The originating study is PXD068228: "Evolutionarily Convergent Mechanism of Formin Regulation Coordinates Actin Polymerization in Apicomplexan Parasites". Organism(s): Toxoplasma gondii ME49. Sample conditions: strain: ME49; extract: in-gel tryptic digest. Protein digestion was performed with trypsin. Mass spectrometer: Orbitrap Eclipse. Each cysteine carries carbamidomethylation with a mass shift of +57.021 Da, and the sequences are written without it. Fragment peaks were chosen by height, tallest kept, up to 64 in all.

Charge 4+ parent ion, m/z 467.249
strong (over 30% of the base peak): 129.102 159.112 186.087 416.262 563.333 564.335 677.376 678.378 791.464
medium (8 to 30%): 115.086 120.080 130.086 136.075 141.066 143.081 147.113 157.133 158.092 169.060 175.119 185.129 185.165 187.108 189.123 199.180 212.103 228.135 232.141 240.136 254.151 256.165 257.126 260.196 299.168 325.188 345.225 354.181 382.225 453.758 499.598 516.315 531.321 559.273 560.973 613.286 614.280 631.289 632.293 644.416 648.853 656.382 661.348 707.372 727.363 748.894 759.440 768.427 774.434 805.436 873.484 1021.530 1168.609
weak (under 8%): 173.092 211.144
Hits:
* ANALAEKFDFDKNAALK | 99%
Modified residues: none; Molecular formula: C84H132N22O26; Calculated mass: 1864.9683 Da; Cleavages seen: 12 of 16; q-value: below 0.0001; Observed mass: 1864.967 Da; Order not fixed by the main ion series: A1-N2, A5-E6, N13-A15
Peak identities: y1+ at 147.11; y2+ at 260.20; y5+ at 516.32; y6+ at 644.42; y7+ at 759.44; y8++ at 453.76; y9+ at 1021.53; y10+ at 1168.61; y11++ at 648.85; y13++ at 748.89; y13+++ at 499.60; y14++ at 805.44; y15+++ at 560.97; b2+ at 186.09; b3+ at 257.13; y1-H2O+ at 129.10; y1-NH3+ at 130.09; b2-NH3+ at 169.06; a2+ at 158.09; imm. F at 120.08
Probably co-isolated: AALNFAIGR/2 at m/z 466.77, with b2+ at 143.08; y1+ at 175.12; y2+ at 232.14; b3+ at 256.17; y3+ at 345.23; y4+ at 416.26; y5+ at 563.33; y6+ at 677.38